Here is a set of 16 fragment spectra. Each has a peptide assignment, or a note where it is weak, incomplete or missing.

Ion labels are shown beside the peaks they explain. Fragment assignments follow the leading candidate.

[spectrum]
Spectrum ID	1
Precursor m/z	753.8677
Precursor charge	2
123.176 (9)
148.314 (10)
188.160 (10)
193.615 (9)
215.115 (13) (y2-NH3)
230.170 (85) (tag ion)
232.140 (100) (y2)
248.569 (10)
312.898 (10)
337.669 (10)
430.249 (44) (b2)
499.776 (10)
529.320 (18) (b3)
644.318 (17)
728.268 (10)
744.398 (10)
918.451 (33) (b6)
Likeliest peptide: [TMT6plex]-AEVMEEIEDGR
How sure: highly likely, 90%
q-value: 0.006 | Taxon: Homo sapiens | Precursor neutral mass: 1505.721 Da | Stretches of unproven order: A1-E2, M4-E6, I7-D9, G10-R11

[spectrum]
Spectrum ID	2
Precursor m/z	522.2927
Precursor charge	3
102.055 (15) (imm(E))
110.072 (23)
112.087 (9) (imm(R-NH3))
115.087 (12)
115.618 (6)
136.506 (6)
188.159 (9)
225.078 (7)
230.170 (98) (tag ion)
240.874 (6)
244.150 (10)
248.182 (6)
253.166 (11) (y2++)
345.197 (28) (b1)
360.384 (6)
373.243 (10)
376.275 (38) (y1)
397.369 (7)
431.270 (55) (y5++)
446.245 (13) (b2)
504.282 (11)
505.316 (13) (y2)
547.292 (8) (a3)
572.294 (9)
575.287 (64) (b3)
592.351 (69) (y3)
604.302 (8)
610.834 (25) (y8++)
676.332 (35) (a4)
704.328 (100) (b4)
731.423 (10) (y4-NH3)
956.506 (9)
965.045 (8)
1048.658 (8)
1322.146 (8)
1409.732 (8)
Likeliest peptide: [TMT6plex]-DTEELRSEK[TMT6plex]
How sure: almost certain, 99%
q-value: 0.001 | Taxon: Homo sapiens | Precursor neutral mass: 1563.856 Da | Stretches of unproven order: L5-R6

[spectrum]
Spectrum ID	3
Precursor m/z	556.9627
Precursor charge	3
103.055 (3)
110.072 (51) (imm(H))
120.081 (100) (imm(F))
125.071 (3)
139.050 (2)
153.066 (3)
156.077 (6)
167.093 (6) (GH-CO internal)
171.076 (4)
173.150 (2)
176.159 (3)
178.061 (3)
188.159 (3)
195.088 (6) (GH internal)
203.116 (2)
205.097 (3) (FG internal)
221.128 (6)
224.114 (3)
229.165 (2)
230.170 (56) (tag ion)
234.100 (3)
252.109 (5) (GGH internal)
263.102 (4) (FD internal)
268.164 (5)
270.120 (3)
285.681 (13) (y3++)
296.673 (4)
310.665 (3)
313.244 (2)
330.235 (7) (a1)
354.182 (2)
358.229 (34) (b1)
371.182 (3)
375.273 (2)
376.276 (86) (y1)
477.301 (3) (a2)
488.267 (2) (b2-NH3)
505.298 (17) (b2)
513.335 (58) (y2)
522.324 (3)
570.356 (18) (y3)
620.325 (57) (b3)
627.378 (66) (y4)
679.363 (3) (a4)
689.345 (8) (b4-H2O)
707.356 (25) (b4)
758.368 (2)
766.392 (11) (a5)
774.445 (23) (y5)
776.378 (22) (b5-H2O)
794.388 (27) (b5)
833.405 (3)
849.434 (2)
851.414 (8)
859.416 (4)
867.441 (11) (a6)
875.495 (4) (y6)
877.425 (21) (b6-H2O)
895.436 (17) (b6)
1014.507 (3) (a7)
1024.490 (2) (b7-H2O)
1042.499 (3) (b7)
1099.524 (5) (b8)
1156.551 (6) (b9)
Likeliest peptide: [TMT6plex]-QFDSSTFGGHK[TMT6plex]
How sure: almost certain, 99%
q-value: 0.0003 | Taxon: Homo sapiens | Precursor neutral mass: 1667.866 Da | Stretches of unproven order: none

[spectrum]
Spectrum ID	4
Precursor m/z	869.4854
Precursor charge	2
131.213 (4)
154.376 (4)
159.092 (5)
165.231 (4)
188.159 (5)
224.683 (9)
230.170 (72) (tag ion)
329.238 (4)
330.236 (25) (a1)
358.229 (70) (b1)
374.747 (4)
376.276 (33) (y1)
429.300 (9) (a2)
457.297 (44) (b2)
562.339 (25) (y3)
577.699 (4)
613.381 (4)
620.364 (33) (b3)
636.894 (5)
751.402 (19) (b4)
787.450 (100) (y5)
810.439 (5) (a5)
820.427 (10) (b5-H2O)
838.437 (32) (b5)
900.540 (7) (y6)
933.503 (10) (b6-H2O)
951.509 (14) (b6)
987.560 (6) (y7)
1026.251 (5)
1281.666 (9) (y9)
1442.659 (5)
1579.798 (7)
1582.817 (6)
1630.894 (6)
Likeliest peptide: [TMT6plex]-QVYMSLPQGEK[TMT6plex]
How sure: almost certain, 99%
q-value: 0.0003 | Taxon: Homo sapiens | Precursor neutral mass: 1736.956 Da | Stretches of unproven order: P7-Q8, G9-E10

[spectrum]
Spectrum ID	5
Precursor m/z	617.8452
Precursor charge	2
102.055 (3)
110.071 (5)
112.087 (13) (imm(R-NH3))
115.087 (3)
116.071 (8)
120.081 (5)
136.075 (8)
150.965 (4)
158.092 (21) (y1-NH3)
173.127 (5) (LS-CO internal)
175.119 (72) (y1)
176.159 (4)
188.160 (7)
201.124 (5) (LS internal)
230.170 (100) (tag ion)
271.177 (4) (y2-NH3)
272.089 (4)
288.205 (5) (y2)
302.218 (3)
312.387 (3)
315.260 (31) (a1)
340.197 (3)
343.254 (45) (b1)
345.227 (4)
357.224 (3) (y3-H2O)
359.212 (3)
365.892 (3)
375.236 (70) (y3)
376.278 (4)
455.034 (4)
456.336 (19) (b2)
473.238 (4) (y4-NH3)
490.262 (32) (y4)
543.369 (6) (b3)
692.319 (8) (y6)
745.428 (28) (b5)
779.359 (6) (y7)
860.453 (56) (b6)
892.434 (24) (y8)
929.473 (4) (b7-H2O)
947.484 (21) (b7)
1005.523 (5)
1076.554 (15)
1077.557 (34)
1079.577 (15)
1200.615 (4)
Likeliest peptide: [TMT6plex]-ILSSDDSLR
How sure: almost certain, 99%
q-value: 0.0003 | Taxon: Homo sapiens | Precursor neutral mass: 1233.676 Da | Stretches of unproven order: S4-D5

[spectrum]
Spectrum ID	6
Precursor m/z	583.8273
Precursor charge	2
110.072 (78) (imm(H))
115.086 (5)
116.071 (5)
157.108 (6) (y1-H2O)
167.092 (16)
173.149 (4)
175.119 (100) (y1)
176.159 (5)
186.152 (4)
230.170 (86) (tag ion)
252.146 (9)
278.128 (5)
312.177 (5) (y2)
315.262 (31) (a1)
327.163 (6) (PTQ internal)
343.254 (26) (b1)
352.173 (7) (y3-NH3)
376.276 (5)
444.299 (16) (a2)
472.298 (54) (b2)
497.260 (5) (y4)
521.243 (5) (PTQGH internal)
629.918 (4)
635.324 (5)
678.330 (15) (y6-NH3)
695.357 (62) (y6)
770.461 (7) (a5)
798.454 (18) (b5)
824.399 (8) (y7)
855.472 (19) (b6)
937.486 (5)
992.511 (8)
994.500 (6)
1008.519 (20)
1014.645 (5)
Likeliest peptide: [TMT6plex]-LEPTQGHR
How sure: almost certain, 98%
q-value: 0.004 | Taxon: Homo sapiens | Precursor neutral mass: 1165.640 Da | Stretches of unproven order: P3-T4

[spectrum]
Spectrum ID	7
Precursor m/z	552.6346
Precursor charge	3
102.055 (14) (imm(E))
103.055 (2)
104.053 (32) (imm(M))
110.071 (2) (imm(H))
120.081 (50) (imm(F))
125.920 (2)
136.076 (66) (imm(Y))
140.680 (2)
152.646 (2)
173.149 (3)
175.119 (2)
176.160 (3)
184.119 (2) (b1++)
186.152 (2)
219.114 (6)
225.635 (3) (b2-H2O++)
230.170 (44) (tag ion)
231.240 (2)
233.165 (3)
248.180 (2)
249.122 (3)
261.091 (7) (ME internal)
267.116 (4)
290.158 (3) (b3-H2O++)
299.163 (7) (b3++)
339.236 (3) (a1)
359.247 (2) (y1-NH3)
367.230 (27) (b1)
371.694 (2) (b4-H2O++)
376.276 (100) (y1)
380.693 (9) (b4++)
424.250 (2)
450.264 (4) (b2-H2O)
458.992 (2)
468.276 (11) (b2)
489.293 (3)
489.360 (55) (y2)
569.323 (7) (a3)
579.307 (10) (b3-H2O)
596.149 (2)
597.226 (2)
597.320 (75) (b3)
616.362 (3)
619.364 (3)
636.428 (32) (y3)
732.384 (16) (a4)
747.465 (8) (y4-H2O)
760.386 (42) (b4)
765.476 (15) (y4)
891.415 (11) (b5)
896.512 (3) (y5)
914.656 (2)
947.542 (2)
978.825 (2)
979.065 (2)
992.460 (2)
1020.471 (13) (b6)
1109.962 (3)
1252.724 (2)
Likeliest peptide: [TMT6plex]-HTEYMEFLK[TMT6plex]
How sure: almost certain, 99%
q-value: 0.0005 | Taxon: Homo sapiens | Precursor neutral mass: 1654.882 Da | Stretches of unproven order: none

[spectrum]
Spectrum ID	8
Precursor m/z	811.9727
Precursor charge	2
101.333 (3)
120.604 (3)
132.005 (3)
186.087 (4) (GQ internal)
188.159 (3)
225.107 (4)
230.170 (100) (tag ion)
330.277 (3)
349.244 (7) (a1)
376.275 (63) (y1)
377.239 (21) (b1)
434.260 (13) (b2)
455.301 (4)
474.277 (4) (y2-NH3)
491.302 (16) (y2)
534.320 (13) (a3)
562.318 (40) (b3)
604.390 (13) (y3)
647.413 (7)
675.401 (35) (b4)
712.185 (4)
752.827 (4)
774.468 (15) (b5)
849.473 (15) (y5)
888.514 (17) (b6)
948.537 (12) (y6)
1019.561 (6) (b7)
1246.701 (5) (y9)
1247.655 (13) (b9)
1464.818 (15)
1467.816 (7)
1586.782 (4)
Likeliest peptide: [TMT6plex]-FGQIVNMLDK[TMT6plex]
How sure: almost certain, 99%
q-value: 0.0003 | Taxon: Homo sapiens | Precursor neutral mass: 1621.931 Da | Stretches of unproven order: none

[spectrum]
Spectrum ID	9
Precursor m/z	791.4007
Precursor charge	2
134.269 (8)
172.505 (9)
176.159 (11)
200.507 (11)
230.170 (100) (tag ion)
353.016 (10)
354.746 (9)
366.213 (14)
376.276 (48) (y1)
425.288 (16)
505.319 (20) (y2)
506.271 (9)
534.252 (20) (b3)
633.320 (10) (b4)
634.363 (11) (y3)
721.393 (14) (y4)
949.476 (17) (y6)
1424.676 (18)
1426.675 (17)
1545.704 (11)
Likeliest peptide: [TMT6plex]-GSC[Carbamidomethyl]VNNSEEK[TMT6plex]
How sure: almost certain, 99%
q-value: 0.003 | Taxon: Homo sapiens | Precursor neutral mass: 1580.787 Da | Stretches of unproven order: G1-C3

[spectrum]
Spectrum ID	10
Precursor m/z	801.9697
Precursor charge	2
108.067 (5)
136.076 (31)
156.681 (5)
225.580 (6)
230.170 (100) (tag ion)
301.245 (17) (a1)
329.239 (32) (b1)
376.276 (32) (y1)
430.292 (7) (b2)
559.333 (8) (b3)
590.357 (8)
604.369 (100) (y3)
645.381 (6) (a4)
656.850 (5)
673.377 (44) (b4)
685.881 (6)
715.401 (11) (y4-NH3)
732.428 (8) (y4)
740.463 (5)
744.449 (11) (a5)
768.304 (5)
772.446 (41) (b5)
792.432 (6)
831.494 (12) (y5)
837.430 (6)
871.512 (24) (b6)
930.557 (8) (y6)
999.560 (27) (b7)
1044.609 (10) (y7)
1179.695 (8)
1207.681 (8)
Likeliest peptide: [TMT6plex]-VTENVVQPMK[TMT6plex]
How sure: almost certain, 99%
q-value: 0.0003 | Taxon: Homo sapiens | Precursor neutral mass: 1601.925 Da | Stretches of unproven order: P8-M9

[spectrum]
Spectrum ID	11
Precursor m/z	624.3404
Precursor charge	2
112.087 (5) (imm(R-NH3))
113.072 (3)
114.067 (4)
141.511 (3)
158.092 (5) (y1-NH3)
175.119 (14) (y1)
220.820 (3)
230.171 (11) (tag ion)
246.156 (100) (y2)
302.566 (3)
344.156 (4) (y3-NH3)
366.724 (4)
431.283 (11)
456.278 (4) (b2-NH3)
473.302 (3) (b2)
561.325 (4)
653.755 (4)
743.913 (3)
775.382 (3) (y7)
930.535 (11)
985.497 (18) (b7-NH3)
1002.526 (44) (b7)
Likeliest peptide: [TMT6plex]-SRPVSMDAR
How sure: highly likely, 90%
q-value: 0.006 | Taxon: Homo sapiens | Precursor neutral mass: 1246.666 Da | Stretches of unproven order: S1-R2, P3-D7

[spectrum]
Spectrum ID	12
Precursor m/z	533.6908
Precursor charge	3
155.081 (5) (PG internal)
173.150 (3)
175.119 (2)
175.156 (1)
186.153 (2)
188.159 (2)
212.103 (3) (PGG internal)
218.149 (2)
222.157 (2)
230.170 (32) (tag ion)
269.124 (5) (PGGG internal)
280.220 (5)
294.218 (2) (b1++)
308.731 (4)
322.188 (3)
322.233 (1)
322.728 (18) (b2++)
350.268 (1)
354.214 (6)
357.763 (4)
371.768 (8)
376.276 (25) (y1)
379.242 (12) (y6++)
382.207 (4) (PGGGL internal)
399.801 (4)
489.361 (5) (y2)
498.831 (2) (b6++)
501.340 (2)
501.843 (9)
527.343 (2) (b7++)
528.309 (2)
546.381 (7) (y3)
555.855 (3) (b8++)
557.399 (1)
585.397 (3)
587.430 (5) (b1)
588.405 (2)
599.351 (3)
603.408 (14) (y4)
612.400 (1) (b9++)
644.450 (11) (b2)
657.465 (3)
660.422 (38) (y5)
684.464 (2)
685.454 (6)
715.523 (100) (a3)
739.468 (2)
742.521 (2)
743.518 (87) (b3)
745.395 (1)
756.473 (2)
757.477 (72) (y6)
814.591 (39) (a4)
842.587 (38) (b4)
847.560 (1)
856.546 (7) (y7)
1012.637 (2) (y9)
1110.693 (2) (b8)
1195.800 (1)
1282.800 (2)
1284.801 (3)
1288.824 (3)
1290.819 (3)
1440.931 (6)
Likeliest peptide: [TMT6plex]-K[TMT6plex]GVVPGGGLK[TMT6plex]
How sure: almost certain, 99%
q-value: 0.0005 | Taxon: Homo sapiens | Precursor neutral mass: 1598.051 Da | Stretches of unproven order: none

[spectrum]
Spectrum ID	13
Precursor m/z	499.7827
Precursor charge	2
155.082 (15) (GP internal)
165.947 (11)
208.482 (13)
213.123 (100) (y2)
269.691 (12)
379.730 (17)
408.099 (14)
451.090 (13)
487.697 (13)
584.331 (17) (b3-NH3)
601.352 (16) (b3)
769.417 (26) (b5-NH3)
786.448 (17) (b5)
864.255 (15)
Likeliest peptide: [TMT6plex]-RSQQGPP
How sure: more likely than not, 75%
Precursor neutral mass: 997.551 Da

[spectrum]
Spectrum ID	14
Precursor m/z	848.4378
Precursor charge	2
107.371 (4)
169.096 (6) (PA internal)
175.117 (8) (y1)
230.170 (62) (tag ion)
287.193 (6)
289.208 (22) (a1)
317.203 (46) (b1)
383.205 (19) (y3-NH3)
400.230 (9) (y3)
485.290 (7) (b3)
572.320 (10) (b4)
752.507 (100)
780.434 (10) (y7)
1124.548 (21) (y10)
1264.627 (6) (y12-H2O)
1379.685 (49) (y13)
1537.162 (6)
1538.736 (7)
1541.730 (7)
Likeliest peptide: [TMT6plex]-SPASPSC[Carbamidomethyl]PSPVPQR
How sure: highly likely, 90%
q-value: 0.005 | Taxon: Homo sapiens | Precursor neutral mass: 1694.861 Da | Stretches of unproven order: P2-A3, P5-C7, P8-V11, P12-Q13

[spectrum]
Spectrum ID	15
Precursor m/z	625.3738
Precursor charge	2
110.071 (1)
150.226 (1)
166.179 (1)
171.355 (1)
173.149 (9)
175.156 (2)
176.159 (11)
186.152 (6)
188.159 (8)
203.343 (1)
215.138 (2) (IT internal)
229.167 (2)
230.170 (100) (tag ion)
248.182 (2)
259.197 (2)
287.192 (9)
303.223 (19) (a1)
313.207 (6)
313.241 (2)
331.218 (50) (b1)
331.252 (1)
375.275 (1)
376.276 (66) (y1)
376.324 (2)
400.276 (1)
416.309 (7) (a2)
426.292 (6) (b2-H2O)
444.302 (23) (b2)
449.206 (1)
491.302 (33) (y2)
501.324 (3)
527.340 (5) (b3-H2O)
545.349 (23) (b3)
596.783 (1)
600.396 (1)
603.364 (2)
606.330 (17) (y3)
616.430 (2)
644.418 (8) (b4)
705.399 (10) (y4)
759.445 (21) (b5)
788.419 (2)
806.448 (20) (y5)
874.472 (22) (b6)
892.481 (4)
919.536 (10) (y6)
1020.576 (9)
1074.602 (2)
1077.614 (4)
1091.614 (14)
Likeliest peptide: [TMT6plex]-TITVDDK[TMT6plex]
How sure: almost certain, 99%
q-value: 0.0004 | Taxon: Homo sapiens | Precursor neutral mass: 1248.733 Da | Stretches of unproven order: none

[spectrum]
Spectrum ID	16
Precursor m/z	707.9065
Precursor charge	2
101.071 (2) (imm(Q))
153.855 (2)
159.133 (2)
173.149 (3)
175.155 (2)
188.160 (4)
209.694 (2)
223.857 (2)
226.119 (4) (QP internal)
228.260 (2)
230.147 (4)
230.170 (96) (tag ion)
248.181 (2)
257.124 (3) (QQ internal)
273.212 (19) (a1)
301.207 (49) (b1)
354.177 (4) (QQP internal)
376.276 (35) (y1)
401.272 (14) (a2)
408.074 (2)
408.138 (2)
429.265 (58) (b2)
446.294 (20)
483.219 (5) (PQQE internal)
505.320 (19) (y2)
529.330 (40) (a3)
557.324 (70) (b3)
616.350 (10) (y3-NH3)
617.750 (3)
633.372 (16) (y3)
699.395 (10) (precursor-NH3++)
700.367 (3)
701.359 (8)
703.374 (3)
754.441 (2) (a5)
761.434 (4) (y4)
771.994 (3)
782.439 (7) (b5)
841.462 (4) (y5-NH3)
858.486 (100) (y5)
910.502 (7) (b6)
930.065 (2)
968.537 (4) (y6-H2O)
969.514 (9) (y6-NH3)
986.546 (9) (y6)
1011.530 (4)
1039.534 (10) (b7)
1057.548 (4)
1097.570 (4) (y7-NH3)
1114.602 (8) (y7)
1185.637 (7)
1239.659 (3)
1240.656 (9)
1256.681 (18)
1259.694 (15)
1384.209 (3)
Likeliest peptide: [TMT6plex]-AQQPQQEK[TMT6plex]
How sure: almost certain, 99%
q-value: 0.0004 | Precursor neutral mass: 1413.798 Da | Stretches of unproven order: none

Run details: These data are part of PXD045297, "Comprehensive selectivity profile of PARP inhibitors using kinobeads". Derived from Homo sapiens. Protease: trypsin.